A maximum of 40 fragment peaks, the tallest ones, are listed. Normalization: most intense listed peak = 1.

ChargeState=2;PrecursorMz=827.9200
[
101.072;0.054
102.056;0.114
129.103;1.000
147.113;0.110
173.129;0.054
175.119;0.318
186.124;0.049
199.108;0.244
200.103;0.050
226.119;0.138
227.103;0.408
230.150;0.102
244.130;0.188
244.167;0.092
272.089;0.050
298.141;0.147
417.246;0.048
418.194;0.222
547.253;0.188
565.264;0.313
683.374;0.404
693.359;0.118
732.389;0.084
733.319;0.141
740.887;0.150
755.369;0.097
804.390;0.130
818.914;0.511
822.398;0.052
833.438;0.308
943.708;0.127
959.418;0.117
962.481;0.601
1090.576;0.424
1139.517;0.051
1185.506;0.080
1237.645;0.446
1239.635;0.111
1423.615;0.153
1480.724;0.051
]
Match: SSDKFKETSEVLER
Assignment confidence: 0.99
Runners-up: none in contention
Mods: none
Molecular formula: C70H115N19O27
Precursor error: +2.7 ppm
Matched intensity: 59%
Protein match: Phosphatase and actin regulator 4 (PHACTR4, Q8IZ21)
Protein positions: 54-67
Order not shown by the fragments: S9-E10, L12-E13
Assignments:
  102.056 E immonium
  175.119 y1
  244.130 DK internal
  272.089 b3-H2O
  417.246 y3
  418.194 b4
  547.253 b5-H2O
  565.264 b5
  683.374 y11++
  693.359 b6
  732.389 y6
  740.887 y12++
  804.390 b7-H2O
  818.914 prec-H2O++
  822.398 b7
  833.438 y7
  962.481 y8
  1090.576 y9
  1139.517 b10
  1237.645 y10
  1480.724 b13

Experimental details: The sample analysed here came from Homo sapiens. Conditions of this sample: strain: K562; material: cytoplasmic fraction; extract: total protein; method: nanoLC-MS/MS Q Exactive Plus, data-dependent. The peptides come from proteins digested with trypsin. Fragmentation = HCD.